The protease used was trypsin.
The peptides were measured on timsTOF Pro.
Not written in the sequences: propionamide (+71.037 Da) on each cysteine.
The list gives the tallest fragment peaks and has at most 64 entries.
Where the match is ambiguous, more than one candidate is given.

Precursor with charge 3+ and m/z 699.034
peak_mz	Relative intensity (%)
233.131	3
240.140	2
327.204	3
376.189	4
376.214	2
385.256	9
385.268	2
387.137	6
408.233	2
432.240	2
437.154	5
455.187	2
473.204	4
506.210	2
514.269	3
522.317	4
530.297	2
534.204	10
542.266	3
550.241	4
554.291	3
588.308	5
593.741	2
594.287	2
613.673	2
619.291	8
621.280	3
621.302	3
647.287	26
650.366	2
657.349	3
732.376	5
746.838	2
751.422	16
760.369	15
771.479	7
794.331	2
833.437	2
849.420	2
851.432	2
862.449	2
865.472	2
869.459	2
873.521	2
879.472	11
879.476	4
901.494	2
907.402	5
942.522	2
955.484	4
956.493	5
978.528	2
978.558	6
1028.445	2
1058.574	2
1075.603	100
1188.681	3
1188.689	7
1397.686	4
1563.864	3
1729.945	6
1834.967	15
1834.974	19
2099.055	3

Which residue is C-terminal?
Arginine, R.

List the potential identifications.
M[+15.9949]IPCDFLIPVQTQHPIR [0.99]

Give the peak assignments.
a2 (233.131), internal DFL (376.189), y6++ (376.214), y3 (385.256), y4 (522.317), internal PCDF (534.204), internal PVQTQ (554.291), internal PCDFL (647.287), y5 (650.366), y6 (751.422), internal PCDFLI (760.369), b6 (794.331), y7-NH3 (862.449), y14++ (869.459), y7 (879.476), b7 (907.402), b8-CH4SO (956.493), y8 (978.558), y9-NH3 (1058.574), y9 (1075.603), y10 (1188.681), y13 (1563.864), y15 (1834.967)

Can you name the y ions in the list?
y3, y4, y5, y6, y7, y8, y9, y10, y13, y14 and y15.

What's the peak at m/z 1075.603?
The peak at m/z 1075.603 is y9: the last 9 residues (PVQTQHPIR), charge 1+.